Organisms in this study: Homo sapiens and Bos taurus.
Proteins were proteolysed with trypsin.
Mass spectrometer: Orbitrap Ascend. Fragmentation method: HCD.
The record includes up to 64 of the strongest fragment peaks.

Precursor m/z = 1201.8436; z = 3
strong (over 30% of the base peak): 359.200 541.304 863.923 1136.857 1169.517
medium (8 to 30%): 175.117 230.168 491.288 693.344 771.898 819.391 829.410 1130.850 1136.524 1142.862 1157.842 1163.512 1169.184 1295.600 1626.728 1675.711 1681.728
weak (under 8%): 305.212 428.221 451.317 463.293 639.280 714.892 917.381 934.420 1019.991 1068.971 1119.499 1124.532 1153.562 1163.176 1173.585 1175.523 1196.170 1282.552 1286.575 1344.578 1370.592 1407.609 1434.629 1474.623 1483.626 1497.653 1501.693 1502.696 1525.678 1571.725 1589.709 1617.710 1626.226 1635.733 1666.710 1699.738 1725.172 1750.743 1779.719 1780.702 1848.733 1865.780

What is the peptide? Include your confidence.
(+304.21)-WSDSSK(+304.21)QDDS(+79.97)PSGASYGQDYDLS(+79.97)PSR, 0.98

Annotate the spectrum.
- y1, 175.117
- y3, 359.200
- y5, 639.280
- y16, 1779.719
- b1, 491.288
- b3, 693.344
- b8²⁺, 771.898
- b9²⁺, 829.410
- b14²⁺, 1068.971
- b18²⁺, 1286.575
- y4-H3PO4, 428.221
- y5-H3PO4, 541.304
- y7-H3PO4, 819.391
- y8-H3PO4, 934.420
- y10-H3PO4, 1119.499
- y11-H3PO4, 1282.552
- y14-H3PO4, 1497.653
- y16-H3PO4, 1681.728
- y17-H3PO4, 1848.733
- b10-H3PO4²⁺, 863.923
- b14-H3PO4²⁺, 1019.991
- a1, 463.293
- prec-H3PO4³⁺, 1169.184
- prec-NH3³⁺, 1196.170
- whole tag, 305.212
- prec-H3PO4³⁺+i, 1169.517

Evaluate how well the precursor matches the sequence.
m/z calculated: 1201.8530. Resulting error: -7.9 ppm.

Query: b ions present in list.
b1, b3, b8, b9, b14 and b18.